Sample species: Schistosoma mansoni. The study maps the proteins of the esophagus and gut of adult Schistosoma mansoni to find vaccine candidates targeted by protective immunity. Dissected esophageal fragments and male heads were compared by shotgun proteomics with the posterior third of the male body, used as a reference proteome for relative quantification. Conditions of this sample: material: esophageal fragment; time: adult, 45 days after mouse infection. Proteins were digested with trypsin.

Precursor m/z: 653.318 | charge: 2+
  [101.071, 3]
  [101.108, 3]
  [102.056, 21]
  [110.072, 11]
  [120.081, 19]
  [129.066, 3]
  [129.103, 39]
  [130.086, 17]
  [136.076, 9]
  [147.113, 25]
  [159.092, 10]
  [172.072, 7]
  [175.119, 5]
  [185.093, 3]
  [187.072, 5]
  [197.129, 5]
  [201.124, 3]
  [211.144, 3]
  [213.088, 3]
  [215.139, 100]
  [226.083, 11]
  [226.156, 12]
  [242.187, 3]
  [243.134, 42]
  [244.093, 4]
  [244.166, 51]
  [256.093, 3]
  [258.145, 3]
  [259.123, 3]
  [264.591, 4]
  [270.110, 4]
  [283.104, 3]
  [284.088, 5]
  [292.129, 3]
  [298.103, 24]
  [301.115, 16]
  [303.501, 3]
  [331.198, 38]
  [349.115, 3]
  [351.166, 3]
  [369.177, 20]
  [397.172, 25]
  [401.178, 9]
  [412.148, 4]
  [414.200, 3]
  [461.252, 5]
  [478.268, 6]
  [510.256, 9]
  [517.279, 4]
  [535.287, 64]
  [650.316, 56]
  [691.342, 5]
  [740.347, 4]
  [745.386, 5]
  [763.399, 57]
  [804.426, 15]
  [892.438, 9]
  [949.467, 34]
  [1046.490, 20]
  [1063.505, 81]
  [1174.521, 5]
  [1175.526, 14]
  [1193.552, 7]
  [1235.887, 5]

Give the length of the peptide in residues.
The peptide is 12 residues long.

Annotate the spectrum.
a2 = 215.139; y10 = 1063.505; y5 = 535.287; y7 = 763.399; y6 = 650.316; y2 = 244.166; b2 = 243.134; y1-H2O = 129.103; y3 = 331.198; y9 = 949.467; b4-NH3 = 397.172; y1 = 147.113; imm. E = 102.056; imm. F = 120.081; y1-NH3 = 130.086; ENG internal = 301.115; y11-NH3 = 1175.526; y2-H2O = 226.156; EN-H2O internal = 226.083; y8 = 892.438; NG internal = 172.072; y4 = 478.268; y7-H2O = 745.386; GE internal = 187.072; y5-H2O = 517.279; EN internal = 244.093; SP internal = 185.093; b4 = 414.200; ENG-H2O internal = 283.104; GFS internal = 292.129; imm. K = 101.108

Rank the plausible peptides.
IENGELDGFSPK, probability 99%